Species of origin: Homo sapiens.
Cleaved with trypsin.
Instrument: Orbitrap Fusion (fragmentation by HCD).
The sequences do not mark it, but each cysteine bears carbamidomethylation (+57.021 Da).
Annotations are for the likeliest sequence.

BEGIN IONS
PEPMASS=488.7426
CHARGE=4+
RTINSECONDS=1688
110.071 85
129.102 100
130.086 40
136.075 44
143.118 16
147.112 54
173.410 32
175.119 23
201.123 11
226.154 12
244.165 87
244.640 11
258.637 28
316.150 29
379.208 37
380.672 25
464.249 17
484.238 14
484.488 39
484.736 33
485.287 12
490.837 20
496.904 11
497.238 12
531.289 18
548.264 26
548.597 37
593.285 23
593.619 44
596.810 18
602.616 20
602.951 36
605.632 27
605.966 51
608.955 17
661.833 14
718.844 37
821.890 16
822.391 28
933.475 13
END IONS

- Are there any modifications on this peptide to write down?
  No modifications to list.

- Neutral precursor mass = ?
  Computed: 1950.941 Da. Method: (m/z − 1.00728) × 4.

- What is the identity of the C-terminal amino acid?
  It is lysine (K).

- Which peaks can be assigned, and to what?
  147.112 y1 +K; 464.249 y4 +PGY; 933.475 y8; 531.289 y9^2 +K; 596.810 y10^2 +M; 718.844 y12^2 +DE; 605.632 y16^3; 379.208 b4; 258.637 b5^2 +H; 316.150 b6^2 +D; 380.672 b7^2 +E; 496.904 b13^3; 821.890 b15^2 +PG; 548.264 b15^3; 602.616 b16^3 +Y; 129.102 y1-H2O; 130.086 y1-NH3; 484.238 precursor-H2O^4; 484.488 precursor-NH3^4; 110.071 imm. H; 136.075 imm. Y; 484.736 precursor-NH3^4+i; 497.238 b13^3+i; 548.597 b15^3+i; 602.951 b16^3+i; 605.966 y16^3+i; 822.391 b15^2+i

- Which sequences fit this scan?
  HGLAHDEMKSPREPGYK
Match confidence: confident

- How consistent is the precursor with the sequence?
  Calculation gives m/z 488.7415, hence an error of +2.2 ppm.

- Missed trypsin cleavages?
  2 missed: after K9 and R12.

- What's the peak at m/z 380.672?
  The signal at m/z 380.672 is annotated b7^2: the first 7 residues (HGLAHDE), charge 2+.

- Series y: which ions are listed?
  y1, y4, y8, y9, y10, y12 and y16.